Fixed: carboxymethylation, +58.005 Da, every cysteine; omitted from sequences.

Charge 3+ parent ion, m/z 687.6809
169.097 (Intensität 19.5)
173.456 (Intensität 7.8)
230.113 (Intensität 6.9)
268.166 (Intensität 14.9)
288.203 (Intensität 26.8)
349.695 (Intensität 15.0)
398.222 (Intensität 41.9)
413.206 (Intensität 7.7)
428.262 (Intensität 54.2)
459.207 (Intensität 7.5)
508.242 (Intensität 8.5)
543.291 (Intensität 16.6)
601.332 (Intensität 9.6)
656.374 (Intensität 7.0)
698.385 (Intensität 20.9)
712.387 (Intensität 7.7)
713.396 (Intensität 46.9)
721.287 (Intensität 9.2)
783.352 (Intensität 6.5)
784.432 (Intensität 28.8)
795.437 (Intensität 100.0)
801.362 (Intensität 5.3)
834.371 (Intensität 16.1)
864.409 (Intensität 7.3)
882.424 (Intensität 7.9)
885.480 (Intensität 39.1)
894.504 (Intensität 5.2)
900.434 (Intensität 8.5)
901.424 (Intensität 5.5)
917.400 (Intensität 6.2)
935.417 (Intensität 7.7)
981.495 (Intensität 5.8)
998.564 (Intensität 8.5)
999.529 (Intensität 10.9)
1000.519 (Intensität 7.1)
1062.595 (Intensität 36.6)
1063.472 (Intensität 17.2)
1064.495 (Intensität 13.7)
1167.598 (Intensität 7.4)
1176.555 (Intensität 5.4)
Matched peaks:
TQ internal 230.113
y4 428.262
b9-H2O++ 459.207
y5 543.291
y6 656.374
y7 713.396
b7 721.287
y8 784.432
b8 834.371
y9 885.480
b9-H2O 917.400
b9 935.417
y10 998.564
b10 1063.472
b11 1176.555
Call: KACGDSTLTQITAGLDPVGR - high
PTMs: only the fixed ones
Precursor mass error: +0.0 ppm
Intensity explained: 40%
Bonds covered: 10 of 19
Protein match: Guanine nucleotide-binding protein G(I)/G(S)/G(T) subunit beta-2 (Gnb2, P62880)
Species: Mus musculus
Neutral mass: 2060.021 Da
Residues the ladder does not order: K1-T7, P17-R20

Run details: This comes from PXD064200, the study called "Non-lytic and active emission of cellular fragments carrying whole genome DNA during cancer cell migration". The sample was sourced from Mus musculus. The study characterises large non-lytic cellular fragments, termed motile vesicles (MoVes), released by migrating cancer cells, and asks whether they carry genomic DNA and distinct proteins. Vesicle proteins isolated from the conditioned medium of mouse 4T1 breast cancer cells were profiled by LC-MS/MS. Only one run is deposited here, so no comparisons are supported. Proteins were proteolysed with trypsin. Mass spectrometer used: Orbitrap Fusion.